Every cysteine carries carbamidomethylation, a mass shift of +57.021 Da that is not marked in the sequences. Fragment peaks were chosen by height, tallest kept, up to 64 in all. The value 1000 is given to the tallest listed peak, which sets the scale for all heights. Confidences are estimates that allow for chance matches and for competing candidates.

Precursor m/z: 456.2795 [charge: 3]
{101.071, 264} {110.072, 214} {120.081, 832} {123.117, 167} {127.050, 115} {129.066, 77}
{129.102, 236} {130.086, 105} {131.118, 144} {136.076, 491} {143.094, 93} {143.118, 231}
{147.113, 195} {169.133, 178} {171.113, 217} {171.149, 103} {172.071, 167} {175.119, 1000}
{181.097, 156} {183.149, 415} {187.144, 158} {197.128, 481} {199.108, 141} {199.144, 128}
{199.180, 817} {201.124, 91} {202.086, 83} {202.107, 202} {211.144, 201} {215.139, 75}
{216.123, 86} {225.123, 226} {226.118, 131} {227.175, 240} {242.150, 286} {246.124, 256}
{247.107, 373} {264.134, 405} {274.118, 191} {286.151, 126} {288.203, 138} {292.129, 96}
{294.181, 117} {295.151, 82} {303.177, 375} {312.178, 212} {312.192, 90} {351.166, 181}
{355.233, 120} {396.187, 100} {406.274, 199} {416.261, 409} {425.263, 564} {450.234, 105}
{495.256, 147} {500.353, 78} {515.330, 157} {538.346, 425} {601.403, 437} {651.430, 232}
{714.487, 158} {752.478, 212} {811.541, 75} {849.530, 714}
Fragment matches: y_1 at 175.119; y_2 at 312.178; y_3 at 425.263; y_4 at 538.346; y_5 at 651.430; y_6 at 752.478; y_7 at 849.530; b_2 at 227.175; b_3 at 355.233; y_2-NH3 at 295.151; y_7-H2O^2 at 416.261; a_2 at 199.180; internal-PTI-H2O at 294.181; internal-PTI at 312.192; imm. Q at 101.071; imm. H at 110.072; imm. Y at 136.076
Proposed sequence: ILQYPTIILHR
Conf.: 99%
Competing matches: n/a
Molecular formula: C65H107N17O15 | Theoretical neutral mass: 1365.8133 Da | Intensity explained: 40% | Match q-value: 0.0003 | Neutral mass: 1365.817 Da

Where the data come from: The proteins were cleaved with trypsin. How were the spectra acquired? On Q Exactive, using HCD.